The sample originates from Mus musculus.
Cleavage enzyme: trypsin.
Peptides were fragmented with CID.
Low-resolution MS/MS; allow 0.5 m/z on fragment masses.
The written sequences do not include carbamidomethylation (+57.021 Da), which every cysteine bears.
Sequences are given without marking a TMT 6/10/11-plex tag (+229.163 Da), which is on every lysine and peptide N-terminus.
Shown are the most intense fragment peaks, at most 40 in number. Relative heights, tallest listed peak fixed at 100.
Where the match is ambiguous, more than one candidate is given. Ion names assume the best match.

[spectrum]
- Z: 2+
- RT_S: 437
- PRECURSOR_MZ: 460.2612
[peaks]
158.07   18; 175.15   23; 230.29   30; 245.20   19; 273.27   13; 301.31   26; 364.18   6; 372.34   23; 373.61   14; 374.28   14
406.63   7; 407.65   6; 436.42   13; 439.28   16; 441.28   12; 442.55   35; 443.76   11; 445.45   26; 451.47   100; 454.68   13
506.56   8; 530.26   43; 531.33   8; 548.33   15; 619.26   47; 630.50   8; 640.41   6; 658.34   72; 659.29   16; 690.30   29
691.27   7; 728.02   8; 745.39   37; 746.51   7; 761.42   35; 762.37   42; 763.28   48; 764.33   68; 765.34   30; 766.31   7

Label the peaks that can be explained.
m/z 158.07: y1-17
m/z 175.15: y1
m/z 245.20: y2-17
m/z 273.27: a1
m/z 301.31: b1
m/z 372.34: b2
m/z 441.28: b3-18
m/z 451.47: precursor-18^2
m/z 530.26: b4
m/z 548.33: y5
m/z 619.26: y6
m/z 630.50: a5
m/z 640.41: b5-18
m/z 658.34: b5
m/z 659.29: b5 iso1
m/z 745.39: b6
m/z 746.51: b6 iso1

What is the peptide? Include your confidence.
AASAQSR (high)